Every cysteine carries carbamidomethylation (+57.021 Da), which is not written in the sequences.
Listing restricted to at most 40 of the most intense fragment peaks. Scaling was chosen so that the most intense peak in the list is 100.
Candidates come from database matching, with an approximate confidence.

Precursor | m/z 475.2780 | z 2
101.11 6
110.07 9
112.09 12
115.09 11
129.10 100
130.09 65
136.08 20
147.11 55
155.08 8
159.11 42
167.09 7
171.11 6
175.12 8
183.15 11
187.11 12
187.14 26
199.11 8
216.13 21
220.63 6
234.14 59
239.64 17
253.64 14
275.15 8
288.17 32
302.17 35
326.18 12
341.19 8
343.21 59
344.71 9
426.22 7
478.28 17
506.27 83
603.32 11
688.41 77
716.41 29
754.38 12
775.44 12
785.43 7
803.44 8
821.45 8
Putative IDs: {"SVRYPISK": "secure"}
Modifications: none
Elemental formula: C43H72N12O12
Theoretical neutral mass: 948.5393 Da
Error: +2.3 ppm
Intensity explained: 79%
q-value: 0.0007
Source protein: Aggrecan core protein (ACAN, F7C3C6)
Position in protein: 306-313
Observed mass: 948.541 Da
Order taken from the database: S1-V2
Fragment ions: 147.11: y1, 234.14: y2, 187.11: b2, 343.21: b3, 506.27: b4, 253.64: b4^2+, 603.32: b5, 302.17: b5^2+, 716.41: b6, 803.44: b7, 129.10: y1-H2O, 130.09: y1-NH3, 216.13: y2-H2O, 326.18: b3-NH3, 785.43: b7-H2O, 159.11: a2, 478.28: a4, 688.41: a6, 775.44: a7, 101.11: immonium K, 112.09: immonium R-NH3, 136.08: immonium Y

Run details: The sample was taken from Equus caballus. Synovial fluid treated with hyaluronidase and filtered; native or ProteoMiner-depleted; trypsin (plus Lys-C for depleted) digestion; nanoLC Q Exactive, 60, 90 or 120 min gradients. Sample details: material: synovial fluid; extract: ProteoMiner depleted. The proteins underwent trypsin digestion. Measured on Q Exactive.